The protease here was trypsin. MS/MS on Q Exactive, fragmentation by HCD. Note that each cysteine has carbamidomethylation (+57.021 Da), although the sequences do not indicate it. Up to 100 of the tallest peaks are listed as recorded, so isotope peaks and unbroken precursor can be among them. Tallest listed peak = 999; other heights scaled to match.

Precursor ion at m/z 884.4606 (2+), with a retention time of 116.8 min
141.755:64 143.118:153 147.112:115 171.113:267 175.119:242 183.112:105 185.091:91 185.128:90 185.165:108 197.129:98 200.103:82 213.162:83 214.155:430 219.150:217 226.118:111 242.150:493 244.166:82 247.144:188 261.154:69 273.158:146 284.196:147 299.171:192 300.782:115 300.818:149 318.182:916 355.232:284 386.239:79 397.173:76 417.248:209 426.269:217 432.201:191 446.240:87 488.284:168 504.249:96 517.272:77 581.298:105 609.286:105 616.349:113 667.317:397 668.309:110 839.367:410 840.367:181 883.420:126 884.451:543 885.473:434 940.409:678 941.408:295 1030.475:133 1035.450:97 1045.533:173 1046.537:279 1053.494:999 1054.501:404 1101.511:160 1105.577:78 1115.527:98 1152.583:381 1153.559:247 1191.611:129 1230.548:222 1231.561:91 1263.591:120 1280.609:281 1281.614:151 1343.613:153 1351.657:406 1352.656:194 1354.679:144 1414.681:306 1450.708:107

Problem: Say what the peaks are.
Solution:
| m/z | ion |
|---|---|
| 175.12 | y1+ +R |
| 504.25 | y5+ |
| 667.32 | y6+ +Y |
| 839.37 | y8+ +GD |
| 940.41 | y9+ +T |
| 1053.49 | y10+ +L |
| 1152.58 | y11+ +V |
| 1280.61 | y12+ +Q |
| 1351.66 | y13+ +A |
| 1450.71 | y14+ +V |
| 171.11 | b2+ +AV |
| 318.18 | b3+ +F |
| 417.25 | b4+ +V |
| 488.28 | b5+ +A |
| 616.35 | b6+ +Q |
| 1263.59 | y12-NH3+ |
| 143.12 | a2+ |
| 884.45 | precursor++ |
| 200.10 | int(AQ) |
| 219.15 | int(VF-CO) |
| 247.14 | int(VF) |
| 299.17 | int(VAQ) |
| 446.24 | int(FVAQ) |
| 840.37 | y8+ M+1 |
| 941.41 | y9+ M+1 |
| 1054.50 | y10+ M+1 |
| 1281.61 | y12+ M+1 |
| 1352.66 | y13+ M+1 |

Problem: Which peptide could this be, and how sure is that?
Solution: AVFVAQVLTGDYGQGSR (prob. 0.90)

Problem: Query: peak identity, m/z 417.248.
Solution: Peak m/z 417.248 -> b4+: the first 4 residues (AVFV), charge 1+.